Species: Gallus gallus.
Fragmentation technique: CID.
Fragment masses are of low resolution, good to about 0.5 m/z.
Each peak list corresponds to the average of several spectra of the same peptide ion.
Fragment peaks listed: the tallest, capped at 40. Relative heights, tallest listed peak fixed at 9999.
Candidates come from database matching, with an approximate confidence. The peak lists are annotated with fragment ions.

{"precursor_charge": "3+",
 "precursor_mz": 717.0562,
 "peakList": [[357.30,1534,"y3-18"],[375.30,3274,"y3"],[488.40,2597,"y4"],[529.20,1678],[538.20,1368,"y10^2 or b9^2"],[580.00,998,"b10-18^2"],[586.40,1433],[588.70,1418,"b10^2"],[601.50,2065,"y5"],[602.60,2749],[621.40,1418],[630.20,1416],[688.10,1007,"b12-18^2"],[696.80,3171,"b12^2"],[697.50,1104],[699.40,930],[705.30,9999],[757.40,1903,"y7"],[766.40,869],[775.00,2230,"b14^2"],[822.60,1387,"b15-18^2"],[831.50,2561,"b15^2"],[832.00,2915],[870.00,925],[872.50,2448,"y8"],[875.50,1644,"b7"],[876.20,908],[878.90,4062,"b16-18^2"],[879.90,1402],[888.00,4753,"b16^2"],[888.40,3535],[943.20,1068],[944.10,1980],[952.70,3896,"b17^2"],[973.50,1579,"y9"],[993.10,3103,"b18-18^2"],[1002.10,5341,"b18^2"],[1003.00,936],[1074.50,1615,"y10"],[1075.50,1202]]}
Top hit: NSHLIYFTVTTDGVILEVK
Probability: 0.99
Explained intensity: 60% | Cleavages seen: 10 of 18 | Taxon: Gallus gallus | Order taken from the database: N1-F7, T8-V9, G13-V14